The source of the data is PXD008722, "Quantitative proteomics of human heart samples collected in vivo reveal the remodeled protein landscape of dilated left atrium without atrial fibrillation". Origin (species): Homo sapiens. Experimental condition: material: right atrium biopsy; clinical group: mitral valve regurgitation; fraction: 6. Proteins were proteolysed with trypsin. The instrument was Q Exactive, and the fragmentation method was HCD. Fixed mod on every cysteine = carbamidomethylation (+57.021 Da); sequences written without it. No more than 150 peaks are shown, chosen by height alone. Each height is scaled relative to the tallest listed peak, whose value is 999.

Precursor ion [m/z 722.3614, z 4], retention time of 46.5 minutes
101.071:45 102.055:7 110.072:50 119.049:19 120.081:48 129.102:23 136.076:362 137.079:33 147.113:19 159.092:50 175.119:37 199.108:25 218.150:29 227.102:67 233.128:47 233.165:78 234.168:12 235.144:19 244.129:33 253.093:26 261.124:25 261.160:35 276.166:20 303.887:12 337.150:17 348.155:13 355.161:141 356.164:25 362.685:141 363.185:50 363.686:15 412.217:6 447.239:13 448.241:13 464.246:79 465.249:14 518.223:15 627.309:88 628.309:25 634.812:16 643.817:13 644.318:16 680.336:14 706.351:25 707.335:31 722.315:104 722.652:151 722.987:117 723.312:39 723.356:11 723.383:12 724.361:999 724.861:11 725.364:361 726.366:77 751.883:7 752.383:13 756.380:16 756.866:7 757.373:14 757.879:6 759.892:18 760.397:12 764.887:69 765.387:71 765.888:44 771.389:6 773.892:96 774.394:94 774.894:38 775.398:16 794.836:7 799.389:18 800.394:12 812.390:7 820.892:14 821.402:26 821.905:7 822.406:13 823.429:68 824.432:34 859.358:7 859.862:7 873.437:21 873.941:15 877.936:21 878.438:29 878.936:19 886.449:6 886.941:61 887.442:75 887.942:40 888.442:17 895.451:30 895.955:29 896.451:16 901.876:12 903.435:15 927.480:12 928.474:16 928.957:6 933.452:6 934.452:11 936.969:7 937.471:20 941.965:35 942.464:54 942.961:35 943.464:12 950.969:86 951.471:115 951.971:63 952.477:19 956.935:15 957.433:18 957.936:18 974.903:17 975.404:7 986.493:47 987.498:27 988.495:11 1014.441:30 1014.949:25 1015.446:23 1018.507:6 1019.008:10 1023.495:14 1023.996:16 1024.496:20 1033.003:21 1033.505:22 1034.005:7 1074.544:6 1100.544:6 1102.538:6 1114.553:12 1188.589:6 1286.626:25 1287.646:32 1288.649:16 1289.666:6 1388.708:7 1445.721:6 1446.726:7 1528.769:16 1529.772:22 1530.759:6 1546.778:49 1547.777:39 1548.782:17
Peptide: FIWTNHKFNVTGTPEQYVPYSTTR - very strong
Error: +1.0 ppm; Intensity explained: 77%; Backbone bonds with an ion: 17 of 23; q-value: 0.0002; Source protein: NADH dehydrogenase [ubiquinone] 1 alpha subcomplex subunit 12 (NDUFA12, Q9UI09); Organism: Homo sapiens
Fragment assignments:
mz,ion
101.071,Q immonium
102.055,E immonium
110.072,H immonium
120.081,F immonium
136.076,Y immonium
137.079,Y immonium iso1
159.092,W immonium
175.119,y1
199.108,TP internal
227.102,PE internal
233.128,PY-CO internal
233.165,a2
234.168,a2 iso1
261.124,PY internal
261.160,b2
276.166,y2
337.150,PEQ-H2O internal
348.155,PYS internal
355.161,PEQ internal
356.164,PEQ internal iso1
362.685,y6^2
363.185,y6^2 iso1
363.686,y6^2 iso2
412.217,y7^2
447.239,b3
464.246,y4
465.249,y4 iso1
518.223,PEQY internal
627.309,y5
628.309,y5 iso1
644.318,b5-H2O
706.351,y6-H2O
707.335,y6-NH3
724.361,y6
725.364,y6 iso1
726.366,y6 iso2
764.887,b13-H2O^2
765.387,b13-H2O^2 iso1
765.888,b13-H2O^2 iso2
771.389,a6
773.892,b13^2
774.394,b13^2 iso1
774.894,b13^2 iso2
775.398,b13^2 iso3
799.389,b6
800.394,b6 iso1
823.429,y7
824.432,y7 iso1
877.936,b15-H2O^2
878.438,b15-H2O^2 iso1
878.936,b15-H2O^2 iso2
886.941,b15^2
887.442,b15^2 iso1
887.942,b15^2 iso2
888.442,b15^2 iso3
927.480,b7
941.965,b16-H2O^2
942.464,b16-NH3^2
942.961,b16-NH3^2 iso1
943.464,b16-NH3^2 iso2
950.969,b16^2
951.471,b16^2 iso1
951.971,b16^2 iso2
952.477,b16^2 iso3
986.493,y8
987.498,y8 iso1
988.495,y8 iso2
1023.495,b17-H2O^2
1023.996,b17-H2O^2 iso1
1024.496,b17-H2O^2 iso2
1074.544,b8
1114.553,y9
1188.589,b9
1388.708,b11
1445.721,b12
1446.726,b12 iso1
1528.769,b13-H2O
1529.772,b13-H2O iso1
1546.778,b13
1547.777,b13 iso1
1548.782,b13 iso2